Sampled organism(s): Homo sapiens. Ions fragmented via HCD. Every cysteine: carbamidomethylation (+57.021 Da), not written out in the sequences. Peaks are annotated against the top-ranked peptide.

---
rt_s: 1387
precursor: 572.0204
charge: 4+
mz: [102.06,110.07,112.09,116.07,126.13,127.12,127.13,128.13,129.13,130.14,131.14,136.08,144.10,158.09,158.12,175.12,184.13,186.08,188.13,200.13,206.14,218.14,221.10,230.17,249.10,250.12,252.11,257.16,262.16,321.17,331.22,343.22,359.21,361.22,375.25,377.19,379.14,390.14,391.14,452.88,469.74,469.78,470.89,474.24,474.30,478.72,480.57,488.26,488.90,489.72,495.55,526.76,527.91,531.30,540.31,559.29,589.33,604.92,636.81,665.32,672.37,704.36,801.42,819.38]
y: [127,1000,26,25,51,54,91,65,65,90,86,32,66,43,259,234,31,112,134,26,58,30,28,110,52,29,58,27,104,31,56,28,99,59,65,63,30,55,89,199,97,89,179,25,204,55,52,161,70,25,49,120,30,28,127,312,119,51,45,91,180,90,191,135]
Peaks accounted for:
mz,ion
175.12,y1
361.22,y3
474.30,y4
589.33,y5
704.36,y6
819.38,y7
478.72,y8^2+
495.55,y13^3+
526.76,b9^2+
636.81,b11^2+
665.32,b12^2+
527.91,b14^3+
158.09,y1-NH3
257.16,y2-NH3
252.11,int GGH
102.06,Imm-E
110.07,Imm-H
112.09,Imm-R-NH3
136.08,Imm-Y
Peptide call: TKEEAIEHNYGGHDDDLSVR (90%)
Mods: none | Error: +7.4 ppm | Share of listed intensity explained: 40% | Protein's organism: Homo sapiens